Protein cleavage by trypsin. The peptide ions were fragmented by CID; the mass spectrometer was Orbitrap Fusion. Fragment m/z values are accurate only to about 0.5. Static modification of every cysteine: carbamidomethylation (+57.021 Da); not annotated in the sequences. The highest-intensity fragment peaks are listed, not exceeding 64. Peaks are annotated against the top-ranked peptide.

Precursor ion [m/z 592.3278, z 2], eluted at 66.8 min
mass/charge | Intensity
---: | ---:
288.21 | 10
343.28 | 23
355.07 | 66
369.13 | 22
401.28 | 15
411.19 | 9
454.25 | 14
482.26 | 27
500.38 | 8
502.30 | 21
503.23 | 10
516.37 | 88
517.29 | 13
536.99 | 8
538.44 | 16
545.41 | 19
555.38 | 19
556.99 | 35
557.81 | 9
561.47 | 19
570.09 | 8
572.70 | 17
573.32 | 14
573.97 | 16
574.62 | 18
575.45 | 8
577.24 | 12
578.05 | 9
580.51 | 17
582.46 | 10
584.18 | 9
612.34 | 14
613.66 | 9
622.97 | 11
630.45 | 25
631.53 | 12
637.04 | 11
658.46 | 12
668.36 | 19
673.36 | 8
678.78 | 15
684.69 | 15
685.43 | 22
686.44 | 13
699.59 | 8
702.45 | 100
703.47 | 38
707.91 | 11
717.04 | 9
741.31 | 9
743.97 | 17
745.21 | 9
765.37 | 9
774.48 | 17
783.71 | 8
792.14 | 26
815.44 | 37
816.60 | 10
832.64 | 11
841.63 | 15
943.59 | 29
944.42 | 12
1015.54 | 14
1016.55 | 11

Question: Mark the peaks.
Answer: 288.21 y2+ +LR, 516.37 y4+ +PM, 702.45 y5+ +W, 815.44 y6+ +I, 1015.54 y8+ +AE, 556.99 y9++ +P, 369.13 b4+, 482.26 b5+ +I, 668.36 b6+ +W, 765.37 b7+ +P, 401.28 y3-H2O+, 517.29 y4+ isotope, 703.47 y5+ isotope, 816.60 y6+ isotope, 1016.55 y8+ isotope

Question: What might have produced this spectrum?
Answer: APAEIWPMLR (prob. 99%)